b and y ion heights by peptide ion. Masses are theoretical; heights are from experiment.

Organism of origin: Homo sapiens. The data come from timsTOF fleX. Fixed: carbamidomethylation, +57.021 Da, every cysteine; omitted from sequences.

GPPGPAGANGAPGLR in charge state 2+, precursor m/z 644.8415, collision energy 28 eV
    [309.156, 612] b4
    [442.277, 913] y4
    [477.246, 806] b6
    [534.267, 333] b7
    [570.336, 870] y6
    [605.304, 999] b8
    [755.416, 537] y8
    [812.437, 107] y9
    [847.406, 763] b11
    [883.474, 666] y10
    [980.527, 580] y11
    [1037.549, 440] y12
    [1134.601, 526] y13

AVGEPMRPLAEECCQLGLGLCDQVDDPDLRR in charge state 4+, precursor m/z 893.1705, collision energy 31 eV
    [357.177, 595] b4
    [511.776, 410] b10++
    [576.298, 547] b11++
    [585.270, 399] b6
    [640.819, 446] b12++
    [656.384, 172] y5
    [694.815, 363] y11++
    [720.834, 387] b13++
    [741.371, 161] b7
    [751.357, 416] y12++
    [771.411, 238] y6
    [779.868, 571] y13++
    [800.849, 125] b14++
    [836.410, 999] y14++
    [864.879, 220] b15++
    [864.920, 642] y15++
    [921.421, 428] b16++
    [921.462, 220] y16++
    [949.932, 387] b17++
    [1022.545, 380] b10
    [1065.507, 178] y18++
    [1145.522, 452] y19++
    [1151.588, 446] b11
    [1280.630, 404] b12

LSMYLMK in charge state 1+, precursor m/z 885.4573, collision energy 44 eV
    [332.164, 641] b3
    [391.237, 294] y3
    [495.227, 999] b4
    [608.311, 568] b5
    [739.352, 421] b6
    [772.373, 589] y6

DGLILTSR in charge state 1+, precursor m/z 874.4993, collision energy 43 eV
    [286.140, 616] b3
    [363.199, 383] y3
    [399.224, 506] b4
    [512.308, 428] b5
    [613.356, 350] b6
    [759.472, 999] y7